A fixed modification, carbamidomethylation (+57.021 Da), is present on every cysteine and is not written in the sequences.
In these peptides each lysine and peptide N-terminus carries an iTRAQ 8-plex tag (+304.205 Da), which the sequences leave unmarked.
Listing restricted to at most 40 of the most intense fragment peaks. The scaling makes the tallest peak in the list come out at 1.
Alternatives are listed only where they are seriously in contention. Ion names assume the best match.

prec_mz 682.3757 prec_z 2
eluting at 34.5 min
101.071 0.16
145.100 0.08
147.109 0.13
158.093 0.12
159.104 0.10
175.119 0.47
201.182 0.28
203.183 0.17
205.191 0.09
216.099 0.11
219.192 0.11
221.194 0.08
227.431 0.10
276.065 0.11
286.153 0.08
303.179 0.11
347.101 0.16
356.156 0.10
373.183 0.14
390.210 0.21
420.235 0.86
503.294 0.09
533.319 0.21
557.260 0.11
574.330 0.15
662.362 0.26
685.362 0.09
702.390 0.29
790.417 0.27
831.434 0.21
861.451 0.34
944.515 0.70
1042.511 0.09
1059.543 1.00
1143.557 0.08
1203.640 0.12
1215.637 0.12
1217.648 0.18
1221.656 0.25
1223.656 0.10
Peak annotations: immonium Q at 101.071, y1-NH3 at 158.093, y1 at 175.119, int. SQ at 216.099, y2-NH3 at 286.153, y2 at 303.179, y3-NH3 at 373.183, y3 at 390.210, b1 at 420.235, y4 at 503.294, b2 at 533.319, y5 at 574.330, b3 at 662.362, y6-NH3 at 685.362, y6 at 702.390, b4 at 790.417, y7 at 831.434, b5 at 861.451, y8 at 944.515
Suggested sequence: DLEQAISQR
Match probability: 99%
Modifications: only the fixed ones
Chemical formula: C50[13C]7H98N17[15N]O20
Monoisotopic mass: 1362.7410 Da
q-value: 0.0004
Precursor neutral mass: 1362.737 Da
Order taken from the database: none

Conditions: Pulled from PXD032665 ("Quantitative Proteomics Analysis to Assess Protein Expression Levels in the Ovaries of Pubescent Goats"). organism=Capra hircus. Experimental condition: strain: Anhui white goat; material: ovary; itraq mix: prepubertal and pubertal ovaries. Digestion protease: trypsin. Instrument: Q Exactive HF.